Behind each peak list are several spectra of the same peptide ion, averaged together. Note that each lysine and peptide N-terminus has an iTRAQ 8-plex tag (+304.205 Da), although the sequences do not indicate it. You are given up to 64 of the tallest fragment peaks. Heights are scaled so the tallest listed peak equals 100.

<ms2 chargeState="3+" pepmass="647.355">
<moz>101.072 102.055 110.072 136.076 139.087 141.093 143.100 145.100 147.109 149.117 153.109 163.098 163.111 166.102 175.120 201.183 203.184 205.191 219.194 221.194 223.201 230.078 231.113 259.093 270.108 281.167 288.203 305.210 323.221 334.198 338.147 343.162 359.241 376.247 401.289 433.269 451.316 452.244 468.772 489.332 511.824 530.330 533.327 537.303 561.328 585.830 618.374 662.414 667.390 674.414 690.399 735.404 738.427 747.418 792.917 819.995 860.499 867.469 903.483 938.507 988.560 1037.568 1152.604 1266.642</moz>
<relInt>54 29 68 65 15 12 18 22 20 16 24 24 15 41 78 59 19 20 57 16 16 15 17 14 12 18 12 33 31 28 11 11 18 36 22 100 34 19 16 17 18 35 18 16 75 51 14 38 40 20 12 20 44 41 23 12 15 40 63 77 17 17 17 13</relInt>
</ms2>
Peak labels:
101.072  Imm-Q
102.055  Imm-E
110.072  Imm-H
175.120  y1
230.078  int(ND)
288.203  y2
305.210  intact tag
334.198  y5²⁺
338.147  int(EAH)
343.162  int(LND)
401.289  y3
433.269  b1
530.330  y4
561.328  b2
667.390  y5
674.414  b3
738.427  y6
867.469  y7
903.483  b5
938.507  y8
1037.568  y9
1152.604  y10
1266.642  y11
Peptide: QQLNDVAEAHELLR, 99%
PTMs: only the fixed ones
Species: Escherichia coli
Order taken from the database: none

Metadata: Taxonomy: Escherichia coli. The technique used to fragment the peptides was HCD.